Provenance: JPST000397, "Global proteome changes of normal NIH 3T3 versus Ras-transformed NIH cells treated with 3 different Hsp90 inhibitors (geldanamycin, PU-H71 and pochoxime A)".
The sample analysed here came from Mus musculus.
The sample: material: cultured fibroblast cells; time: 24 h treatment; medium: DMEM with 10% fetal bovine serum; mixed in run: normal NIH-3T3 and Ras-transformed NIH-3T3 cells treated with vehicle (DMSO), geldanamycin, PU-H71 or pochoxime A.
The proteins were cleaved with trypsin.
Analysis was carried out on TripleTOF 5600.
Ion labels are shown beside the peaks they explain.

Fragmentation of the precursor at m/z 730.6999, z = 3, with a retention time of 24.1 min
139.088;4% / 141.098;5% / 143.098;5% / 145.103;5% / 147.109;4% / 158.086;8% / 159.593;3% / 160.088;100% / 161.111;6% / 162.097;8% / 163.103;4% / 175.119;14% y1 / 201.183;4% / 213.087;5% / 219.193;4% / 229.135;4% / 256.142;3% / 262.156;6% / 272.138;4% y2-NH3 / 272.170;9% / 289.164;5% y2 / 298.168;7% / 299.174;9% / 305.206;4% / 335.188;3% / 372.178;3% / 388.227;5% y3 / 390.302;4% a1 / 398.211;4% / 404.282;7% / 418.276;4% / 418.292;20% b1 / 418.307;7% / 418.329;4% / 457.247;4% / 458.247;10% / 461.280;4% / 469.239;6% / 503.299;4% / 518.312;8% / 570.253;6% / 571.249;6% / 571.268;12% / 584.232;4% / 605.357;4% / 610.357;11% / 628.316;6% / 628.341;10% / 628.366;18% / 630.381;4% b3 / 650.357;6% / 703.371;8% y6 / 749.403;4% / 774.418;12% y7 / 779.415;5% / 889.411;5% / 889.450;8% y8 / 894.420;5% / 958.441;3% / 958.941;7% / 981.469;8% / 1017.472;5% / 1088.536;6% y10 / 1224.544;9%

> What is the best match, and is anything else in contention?
[+304.2054]-LPDQQDTAQDASVEVNR
Conf.: 0.99
Alternatives: none found

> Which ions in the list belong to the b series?
b1 and b3.